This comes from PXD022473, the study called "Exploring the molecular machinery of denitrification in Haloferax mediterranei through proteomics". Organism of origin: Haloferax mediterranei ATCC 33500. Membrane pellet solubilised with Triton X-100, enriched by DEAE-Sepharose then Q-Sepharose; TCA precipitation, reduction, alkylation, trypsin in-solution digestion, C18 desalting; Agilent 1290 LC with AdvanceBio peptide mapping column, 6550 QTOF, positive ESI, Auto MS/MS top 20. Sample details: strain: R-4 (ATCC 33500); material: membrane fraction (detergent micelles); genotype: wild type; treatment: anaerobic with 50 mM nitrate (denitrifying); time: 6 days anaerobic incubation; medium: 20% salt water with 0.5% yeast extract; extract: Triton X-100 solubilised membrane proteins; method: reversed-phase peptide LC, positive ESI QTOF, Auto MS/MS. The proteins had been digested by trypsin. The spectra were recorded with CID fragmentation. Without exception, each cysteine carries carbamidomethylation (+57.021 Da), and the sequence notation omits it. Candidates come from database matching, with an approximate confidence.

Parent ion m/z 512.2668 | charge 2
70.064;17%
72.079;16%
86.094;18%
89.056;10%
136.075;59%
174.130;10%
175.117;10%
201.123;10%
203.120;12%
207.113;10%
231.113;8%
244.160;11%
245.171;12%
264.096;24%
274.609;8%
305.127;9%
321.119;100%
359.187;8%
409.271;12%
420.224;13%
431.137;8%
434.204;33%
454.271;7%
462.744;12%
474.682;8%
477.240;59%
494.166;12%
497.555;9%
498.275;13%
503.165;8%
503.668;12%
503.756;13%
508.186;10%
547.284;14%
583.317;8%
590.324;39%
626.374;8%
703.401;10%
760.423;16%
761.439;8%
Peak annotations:
y1 +R 175.117
y4 +SSA 420.224
y5 +G 477.240
y6 +L 590.324
y7 +L 703.401
y8 +G 760.423
b2 +[Carbamyl]-GY 264.096
b3 +G 321.119
b4 +L 434.204
b5 +L 547.284
p-NH3(2+) 503.756
L/I immonium 86.094
Y immonium 136.075
Plausible peptides:
* [Carbamyl]-GYGLLGSSAR (confidence 85%)
* anything else (confidence 15%)
Elemental formula: C43H70N14O15 | Calculated mass: 1022.5145 Da | Matched intensity: 60% | Cleavages seen: 6 of 9 | Source protein: A-type ATP synthase subunit D (atpD, I3R1D4) | Position in protein: 118-127